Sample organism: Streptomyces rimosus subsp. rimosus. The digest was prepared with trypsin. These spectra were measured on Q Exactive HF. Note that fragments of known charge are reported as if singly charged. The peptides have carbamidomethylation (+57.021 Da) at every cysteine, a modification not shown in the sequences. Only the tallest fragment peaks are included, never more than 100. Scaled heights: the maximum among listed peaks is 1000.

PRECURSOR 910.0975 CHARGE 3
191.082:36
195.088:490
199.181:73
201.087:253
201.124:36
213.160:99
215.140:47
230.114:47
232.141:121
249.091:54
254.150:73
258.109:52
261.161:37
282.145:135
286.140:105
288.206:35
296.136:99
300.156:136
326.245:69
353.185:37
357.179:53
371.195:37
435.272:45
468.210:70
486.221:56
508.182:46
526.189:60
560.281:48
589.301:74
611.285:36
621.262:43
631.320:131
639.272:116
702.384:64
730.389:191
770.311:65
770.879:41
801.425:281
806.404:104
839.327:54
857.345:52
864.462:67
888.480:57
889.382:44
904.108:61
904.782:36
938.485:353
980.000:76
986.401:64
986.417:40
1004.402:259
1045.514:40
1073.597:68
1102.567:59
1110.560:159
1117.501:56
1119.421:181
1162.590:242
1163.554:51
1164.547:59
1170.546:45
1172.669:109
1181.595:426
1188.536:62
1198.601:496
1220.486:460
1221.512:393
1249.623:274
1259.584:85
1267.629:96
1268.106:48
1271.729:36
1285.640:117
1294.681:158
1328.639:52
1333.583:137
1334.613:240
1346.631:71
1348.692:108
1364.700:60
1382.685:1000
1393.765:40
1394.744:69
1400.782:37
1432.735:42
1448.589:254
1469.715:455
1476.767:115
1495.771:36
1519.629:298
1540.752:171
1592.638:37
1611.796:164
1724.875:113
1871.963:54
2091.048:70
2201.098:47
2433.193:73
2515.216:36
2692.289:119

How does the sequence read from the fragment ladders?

From precursor m/z 910.0975 and charge 3+, the neutral mass comes to 2727.271 Da.

We read the y series from the C-terminus, starting from water plus a proton (19.018):
y(n) 560.281: +541.263 = an open gap
y(n) 631.320: +71.039 = A
y(n) 730.389: +99.069 = V
y(n) 801.425: +71.036 = A
y(n) 938.485: +137.060 = H
y(n) 1198.601: +260.116 = a gap, perhaps L/I + M(+15.99), or P + Y
y(n) 1285.640: +87.039 = S
y(n) 1382.685: +97.045 = P
y(n) 1469.715: +87.030 = S
y(n) 1540.752: +71.037 = A
y(n) 1611.796: +71.044 = A
y(n) 1724.875: +113.079 = L/I
y(n) 1871.963: +147.088 = F
y(n) 2433.193: +561.230 = an open gap
From the last y ion to the whole peptide (MH+): 295.08 = an open gap

From a start of one proton (1.007), the b ions read from the N-terminal end:
b2 195.088: +194.081 = a gap, perhaps G + H
b3 296.136: +101.048 = T
b5 526.189: +230.053 = a mass that would fit D + D
b6 639.272: +113.083 = L/I
b7 770.311: +131.039 = M
b8 857.345: +87.034 = S
b9 1004.402: +147.057 = F
b10 1117.501: +113.099 = L/I
b11 1188.536: +71.035 = A
b12 1259.584: +71.048 = A
b13 1346.631: +87.047 = S

These steps get as far as (194.081 Da)T(230.053 Da)LMSFLAASPS(260.116 Da)HAVA(541.263 Da), leaving the gaps open. Each L may be isoleucine.

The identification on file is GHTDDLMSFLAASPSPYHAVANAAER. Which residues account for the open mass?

Gap 194.081 -> GH (194.080)
Gap 230.053 -> DD (230.054)
Gap 260.116 -> PY (260.116)
Gap 541.263 -> NAAER (541.261)
Peptide mass: 2727.271 Da (calculated).

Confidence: 0.99
Assigned peaks:
b2+: 195.088
AE internal: 201.087
AAS internal: 230.114
FL internal: 261.161
PSP internal: 282.145
b3+: 296.136
y7-NH3++: 357.179
b5-H2O+: 508.182
b5+: 526.189
y5+: 560.281
a6+: 611.285
b6-H2O+: 621.262
y6+: 631.320
b6+: 639.272
y7+: 730.389
b7+: 770.311
y15++: 770.879
y8+: 801.425
y16++: 806.404
b8-H2O+: 839.327
b8+: 857.345
parent-H2O+++: 904.108
y9+: 938.485
y19++: 980.000
b9-H2O+: 986.401
b9+: 1004.402
y20++: 1045.514
b10+: 1117.501
b11-H2O+: 1170.546
b11+: 1188.536
y11+: 1198.601
b12+: 1259.584
y12-H2O+: 1267.629
y12+: 1285.640
b13+: 1346.631
y13+: 1382.685
y14+: 1469.715
y15+: 1540.752
y16+: 1611.796
y17+: 1724.875
y18+: 1871.963
y23+: 2433.193